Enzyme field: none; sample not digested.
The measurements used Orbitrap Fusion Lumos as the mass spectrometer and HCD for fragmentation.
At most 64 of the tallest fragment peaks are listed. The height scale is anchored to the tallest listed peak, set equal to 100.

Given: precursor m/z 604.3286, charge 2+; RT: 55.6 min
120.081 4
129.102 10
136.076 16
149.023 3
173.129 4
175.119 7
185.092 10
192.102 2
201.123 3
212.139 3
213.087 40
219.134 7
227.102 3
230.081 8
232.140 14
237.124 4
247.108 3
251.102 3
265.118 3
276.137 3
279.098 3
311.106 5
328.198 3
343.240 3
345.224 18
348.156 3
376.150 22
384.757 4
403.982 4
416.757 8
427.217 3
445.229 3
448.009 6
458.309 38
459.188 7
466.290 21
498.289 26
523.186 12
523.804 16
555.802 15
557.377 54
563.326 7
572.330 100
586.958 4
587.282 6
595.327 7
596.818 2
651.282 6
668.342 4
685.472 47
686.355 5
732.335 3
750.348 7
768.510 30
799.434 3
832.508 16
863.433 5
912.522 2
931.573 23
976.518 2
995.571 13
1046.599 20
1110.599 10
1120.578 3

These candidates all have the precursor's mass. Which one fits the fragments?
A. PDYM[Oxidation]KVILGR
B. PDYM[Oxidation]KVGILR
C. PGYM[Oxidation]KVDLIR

Answer: A
Number of matched b and y ions: 20 for A, 16 for B and 3 for C.

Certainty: very strong
Peak labels:
mz,ion
175.12,y1
232.14,y2
345.22,y3
458.31,y4
557.38,y5
685.47,y6
343.24,y6^2
832.51,y7
416.76,y7^2
995.57,y8
498.29,y8^2
1110.60,y9
555.80,y9^2
213.09,b2
376.15,b3
523.19,b4
651.28,b5
750.35,b6
863.43,b7
976.52,b8
328.20,y3-NH3
768.51,y7-CH4SO
384.76,y7-CH4SO^2
931.57,y8-CH4SO
466.29,y8-CH4SO^2
1046.60,y9-CH4SO
523.80,y9-CH4SO^2
459.19,b4-CH4SO
587.28,b5-CH4SO
686.36,b6-CH4SO
732.34,b6-H2O
799.43,b7-CH4SO
912.52,b8-CH4SO
185.09,a2
348.16,a3
572.33,parent-CH4SO^2
595.33,parent-H2O^2
251.10,internal DY-CO
276.14,internal M[Oxidation]K
279.10,internal DY
311.11,internal YM[Oxidation]
136.08,imm. Y